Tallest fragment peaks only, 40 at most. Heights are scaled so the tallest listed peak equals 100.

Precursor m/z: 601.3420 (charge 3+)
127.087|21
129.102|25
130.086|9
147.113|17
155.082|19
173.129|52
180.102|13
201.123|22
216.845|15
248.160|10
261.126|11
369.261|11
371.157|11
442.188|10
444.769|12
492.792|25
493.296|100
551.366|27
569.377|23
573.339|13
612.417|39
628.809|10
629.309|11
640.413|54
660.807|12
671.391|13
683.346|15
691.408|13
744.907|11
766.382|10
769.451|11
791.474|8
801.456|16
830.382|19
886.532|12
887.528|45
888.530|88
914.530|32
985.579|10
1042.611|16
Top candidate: TVLM[+15.9949]VAEKPSLAQSIAK, 90%
PTMs: oxidation on M4
Elemental formula: C79H140N20O25S
Precursor error: +1.2 ppm
Explained intensity: 23%
Bond coverage: 5 of 16
Organism: Mus musculus
Neutral mass: 1801.004 Da
Annotation:
173.129,a_2
914.530,y_9
129.102,y_1-H2O
201.123,b_2
147.113,y_1
801.456,y_15++
671.391,y_13++
744.907,y_14++
769.451,y_15-CH4SO++
130.086,y_1-NH3

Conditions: Organism: Mus musculus. Peptides were generated by digestion with trypsin. Peptides were fragmented with HCD and the spectra were recorded on Q Exactive HF-X.